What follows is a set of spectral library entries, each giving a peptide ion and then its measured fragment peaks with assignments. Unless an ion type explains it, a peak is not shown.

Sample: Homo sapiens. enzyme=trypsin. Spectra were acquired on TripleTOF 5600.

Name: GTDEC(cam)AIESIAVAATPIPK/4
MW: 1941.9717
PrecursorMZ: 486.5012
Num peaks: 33
86.098 231 Imm-L/I
102.057 68 Imm-E
217.084 115 internal TD
226.157 125 y2-H2O
227.655 69 y4^2+
244.168 900 y2
245.076 101 internal DE
256.092 67 b3-H2O
340.216 100 y7-H2O^2+
385.135 105 b4-H2O
401.207 131 internal AIES
403.146 73 b4
454.307 526 y4
476.146 78 internal DEC(cam)A
545.161 73 b5-H2O
555.347 316 y5
563.177 134 b5
608.383 131 y6-H2O
616.214 285 b6-H2O
626.391 511 y6
634.209 327 b6
679.409 168 y7-H2O
697.425 999 y7
747.297 195 b7
778.471 89 y8-H2O
796.494 285 y8
849.523 206 y9-H2O
867.537 200 y9
876.342 94 b8
945.379 111 b9-H2O
963.380 116 b9
1129.496 93 b11-H2O
1147.507 73 b11
Confidence: 99%

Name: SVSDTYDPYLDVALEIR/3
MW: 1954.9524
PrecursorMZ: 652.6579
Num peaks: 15
86.098 874 Imm-L/I
136.077 999 Imm-Y
159.115 338 a2
187.109 371 b2
288.201 454 y2
399.227 245 y7-H2O^2+
417.245 267 y3
489.237 412 internal DPYL
490.222 408 b5
530.334 602 y4
601.360 787 y5
700.446 586 y6
815.460 493 y7
928.552 857 y8
1188.639 419 y10
Confidence: 99%

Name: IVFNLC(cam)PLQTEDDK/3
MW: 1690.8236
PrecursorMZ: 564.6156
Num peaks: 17
86.098 453 Imm-L/I
120.082 165 Imm-F
147.115 134 y1
185.166 377 a2
213.158 224 b2
361.188 168 internal VFN
377.172 134 y3
473.239 330 y8^2+
474.284 304 b4
587.356 166 b5
607.249 211 y5
717.293 164 y6-H2O
718.280 181 y6-NH3
730.357 197 b6-NH3
735.322 497 y6
747.390 224 b6
945.462 999 y8
Confidence: 99%